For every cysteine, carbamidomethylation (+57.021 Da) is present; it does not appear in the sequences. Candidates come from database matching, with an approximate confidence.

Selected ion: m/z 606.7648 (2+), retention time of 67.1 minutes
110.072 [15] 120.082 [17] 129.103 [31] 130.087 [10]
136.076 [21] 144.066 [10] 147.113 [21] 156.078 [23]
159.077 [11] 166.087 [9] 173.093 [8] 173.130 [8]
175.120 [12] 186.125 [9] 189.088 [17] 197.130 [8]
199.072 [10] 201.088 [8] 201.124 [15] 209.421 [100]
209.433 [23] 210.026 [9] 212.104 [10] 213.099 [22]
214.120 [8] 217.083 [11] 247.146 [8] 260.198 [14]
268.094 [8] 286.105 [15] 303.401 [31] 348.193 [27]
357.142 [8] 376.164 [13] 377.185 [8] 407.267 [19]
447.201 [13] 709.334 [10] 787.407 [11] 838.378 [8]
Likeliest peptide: DTSAEYVAYGH
Match probability: 0.99
Runners-up: -
Monoisotopic mass: 1211.5095 Da
Precursor error: +4.6 ppm
Bond coverage: 7 of 10
Source protein: omega-amidase (Dmel\CG8132, Q9VHE4)
Protein's organism: Drosophila melanogaster
Observed mass: 1211.515 Da
Residues whose order the peaks leave open: D1-T2, S3-A4, Y6-V7
Matched peaks:
* 156.078 = y_1
* 213.099 = y_2
* 376.164 = y_3
* 447.201 = y_4
* 709.334 = y_6
* 838.378 = y_7
* 217.083 = b_2
* 199.072 = b_2-H2O
* 286.105 = b_3-H2O
* 357.142 = b_4-H2O
* 189.088 = a_2
* 110.072 = immonium H
* 136.076 = immonium Y

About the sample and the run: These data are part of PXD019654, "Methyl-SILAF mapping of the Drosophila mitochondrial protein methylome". This one is from Drosophila melanogaster. enzyme=trypsin. Note that fragmentation was by HCD.